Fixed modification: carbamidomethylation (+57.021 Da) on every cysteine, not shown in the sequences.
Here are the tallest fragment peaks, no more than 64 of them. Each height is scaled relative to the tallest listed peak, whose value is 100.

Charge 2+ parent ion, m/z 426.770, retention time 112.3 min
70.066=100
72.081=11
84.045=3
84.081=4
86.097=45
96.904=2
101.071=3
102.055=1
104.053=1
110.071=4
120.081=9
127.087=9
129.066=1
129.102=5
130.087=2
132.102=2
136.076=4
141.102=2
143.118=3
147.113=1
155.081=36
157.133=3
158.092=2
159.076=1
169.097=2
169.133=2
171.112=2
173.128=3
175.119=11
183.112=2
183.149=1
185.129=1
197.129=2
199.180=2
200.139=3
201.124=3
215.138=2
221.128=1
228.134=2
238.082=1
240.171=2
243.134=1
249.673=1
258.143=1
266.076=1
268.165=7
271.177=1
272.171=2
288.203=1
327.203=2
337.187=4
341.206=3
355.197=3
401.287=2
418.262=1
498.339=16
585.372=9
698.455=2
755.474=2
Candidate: PGLSPLLR
Probability correct: 0.99
Could also be: n/a
Modifications: none | Backbone bonds with an ion: 7 of 7 | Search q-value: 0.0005 | Measured neutral mass: 851.525 Da | Order not shown by the fragments: none
Fragment annotation:
| m/z | ion |
|---|---|
| 70.066 | imm. P |
| 86.097 | imm. L/I |
| 155.081 | b2 |
| 498.339 | y4 |
| 175.119 | y1 |
| 127.087 | a2 |
| 585.372 | y5 |
| 268.165 | b3 |
| 337.187 | b4-18 |
| 143.118 | int GL-28 |
| 355.197 | b4 |
| 201.124 | int LS |
| 173.128 | int LS-28 |
| 755.474 | y7 |
| 327.203 | a4 |
| 158.092 | y1-17 |
| 240.171 | a3 |
| 183.112 | int LS-18 |
| 401.287 | y3 |
| 698.455 | y6 |
| 171.112 | int GL |
| 258.143 | int GLS |
| 271.177 | y2-17 |
| 249.673 | y4^2 |
| 288.203 | y2 |

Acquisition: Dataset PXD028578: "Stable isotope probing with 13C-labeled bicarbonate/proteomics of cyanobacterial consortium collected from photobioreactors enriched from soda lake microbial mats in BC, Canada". The sample material stems from Phormidium sp. OSCR. Digestion protease: trypsin. Acquisition: HCD on Q Exactive.